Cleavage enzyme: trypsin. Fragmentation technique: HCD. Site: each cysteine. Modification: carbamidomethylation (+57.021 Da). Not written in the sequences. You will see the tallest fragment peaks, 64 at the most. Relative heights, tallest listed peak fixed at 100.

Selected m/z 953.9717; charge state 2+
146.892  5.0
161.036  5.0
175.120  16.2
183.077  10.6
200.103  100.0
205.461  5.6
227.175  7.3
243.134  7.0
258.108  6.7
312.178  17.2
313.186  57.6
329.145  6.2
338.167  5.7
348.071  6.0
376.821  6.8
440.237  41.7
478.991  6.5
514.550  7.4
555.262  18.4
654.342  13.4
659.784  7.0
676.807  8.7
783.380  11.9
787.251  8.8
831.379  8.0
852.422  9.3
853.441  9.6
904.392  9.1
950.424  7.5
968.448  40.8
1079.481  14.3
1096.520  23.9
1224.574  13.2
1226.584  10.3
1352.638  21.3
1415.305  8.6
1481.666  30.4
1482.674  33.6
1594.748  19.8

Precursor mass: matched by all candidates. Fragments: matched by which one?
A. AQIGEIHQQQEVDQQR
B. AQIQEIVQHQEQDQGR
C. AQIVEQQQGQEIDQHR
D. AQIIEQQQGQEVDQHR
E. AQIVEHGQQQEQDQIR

D, which is AQIIEQQQGQEVDQHR. The number of matched b and y ions is 4 for A, 5 for B, 7 for C, 15 for D and 4 for E.

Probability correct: 99%
Peak identities: 200.103 b2, 313.186 b3, 440.237 y3, 968.448 y8, 1482.674 y12 isotope, 1481.666 y12, 1096.520 y9, 1352.638 y11, 1594.748 y13, 555.262 y4, 312.178 y2, 175.120 y1, 1079.481 y9-NH3, 654.342 y5, 1224.574 y10, 783.380 y6, 183.077 b2-NH3, 676.807 y11 2+, 227.175 int(II), 243.134 int(IE), 258.108 int(EQ)